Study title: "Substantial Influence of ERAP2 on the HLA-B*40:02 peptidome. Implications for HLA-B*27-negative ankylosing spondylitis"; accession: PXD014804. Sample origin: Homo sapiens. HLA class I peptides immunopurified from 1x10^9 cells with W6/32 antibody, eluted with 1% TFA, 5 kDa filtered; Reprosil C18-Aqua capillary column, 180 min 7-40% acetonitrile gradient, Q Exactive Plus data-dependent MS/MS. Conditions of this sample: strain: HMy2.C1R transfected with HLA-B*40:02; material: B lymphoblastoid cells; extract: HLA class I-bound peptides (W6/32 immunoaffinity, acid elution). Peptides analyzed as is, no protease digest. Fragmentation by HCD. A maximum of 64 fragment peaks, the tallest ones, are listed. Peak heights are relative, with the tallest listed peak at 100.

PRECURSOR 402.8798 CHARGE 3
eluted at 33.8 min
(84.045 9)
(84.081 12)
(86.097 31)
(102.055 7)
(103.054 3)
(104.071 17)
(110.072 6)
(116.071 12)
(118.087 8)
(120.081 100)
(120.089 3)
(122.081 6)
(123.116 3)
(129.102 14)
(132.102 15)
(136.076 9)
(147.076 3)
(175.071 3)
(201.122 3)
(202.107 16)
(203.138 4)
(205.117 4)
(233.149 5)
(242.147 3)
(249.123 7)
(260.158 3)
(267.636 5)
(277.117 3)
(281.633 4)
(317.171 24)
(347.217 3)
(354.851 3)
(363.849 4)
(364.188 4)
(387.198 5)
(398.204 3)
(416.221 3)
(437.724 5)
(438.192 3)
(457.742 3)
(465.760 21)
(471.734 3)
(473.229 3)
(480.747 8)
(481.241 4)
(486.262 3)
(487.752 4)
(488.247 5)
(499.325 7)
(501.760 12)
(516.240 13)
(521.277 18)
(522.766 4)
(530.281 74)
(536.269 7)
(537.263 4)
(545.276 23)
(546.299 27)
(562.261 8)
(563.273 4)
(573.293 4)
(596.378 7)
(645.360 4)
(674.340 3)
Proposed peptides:
* FEREVGRQSV - 99%
Modified residues: none
Molecular formula: C51H83N17O17
Theoretical neutral mass: 1205.6153 Da
Error: +1.9 ppm
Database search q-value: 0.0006
Protein match: Integrin beta-7 (ITGB7, P26010)
Location: 242-251
Species: Homo sapiens
Observed mass: 1205.618 Da
Residues the ladder does not order: R3-E4, G6-R7
Annotated peaks:
- immonium F, 120.081
- y9^2, 530.281
- y5, 546.299
- b9^2, 545.276
- y8^2, 465.760
- y9-H2O^2, 521.277
- b8^2, 501.760
- immonium E-H2O, 84.045
- y1, 118.087
- b4, 562.261
- a2, 249.123
- b9-H2O^2, 536.269
- immonium E, 102.055
- b7^2, 437.724
- y2, 205.117
- y6, 645.360
- b4^2, 281.633
- b2, 277.117